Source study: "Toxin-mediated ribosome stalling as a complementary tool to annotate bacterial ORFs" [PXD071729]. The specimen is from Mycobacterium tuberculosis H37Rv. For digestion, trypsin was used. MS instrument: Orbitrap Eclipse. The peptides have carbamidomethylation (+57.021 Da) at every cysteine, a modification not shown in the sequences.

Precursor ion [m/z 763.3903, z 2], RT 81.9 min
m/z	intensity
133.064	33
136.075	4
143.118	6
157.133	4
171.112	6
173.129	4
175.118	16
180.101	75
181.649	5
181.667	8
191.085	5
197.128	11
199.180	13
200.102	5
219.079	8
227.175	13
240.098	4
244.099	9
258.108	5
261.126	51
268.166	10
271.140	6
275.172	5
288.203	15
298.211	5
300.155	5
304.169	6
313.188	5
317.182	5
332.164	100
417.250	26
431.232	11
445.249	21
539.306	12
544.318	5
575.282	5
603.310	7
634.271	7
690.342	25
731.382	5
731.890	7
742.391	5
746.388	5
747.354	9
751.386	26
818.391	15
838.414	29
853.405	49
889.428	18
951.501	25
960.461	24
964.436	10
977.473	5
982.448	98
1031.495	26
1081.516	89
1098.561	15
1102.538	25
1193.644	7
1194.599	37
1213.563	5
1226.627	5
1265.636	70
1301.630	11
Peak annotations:
m/z 143.118: a2
m/z 171.112: b2
m/z 175.118: y1
m/z 300.155: b3
m/z 539.306: y5
m/z 575.282: b5
m/z 751.386: y7
m/z 838.414: y8
m/z 951.501: y9
m/z 1098.561: y10
m/z 1226.627: y11
Likeliest peptide: GLEQFLSPDGHAVR
Estimated probability: 0.90
Modifications: none; Calculated mass: 1524.7685 Da; Precursor error: -1.6 ppm; Explained intensity: 13%; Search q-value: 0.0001; Organism: Mycobacterium tuberculosis; Measured neutral mass: 1524.766 Da; Residues the ladder does not order: G1-L2, P8-D9, G10-V13
Probable co-eluting peptide: LM(ox)ALVEYSADEIR (2+), giving b2 261.126, y2 288.203, b3 332.164, b4 445.249, b5 544.318, y5 603.310, y6 690.342, y7 853.405, y8 982.448, y9 1081.516, y10 1194.599, y11 1265.636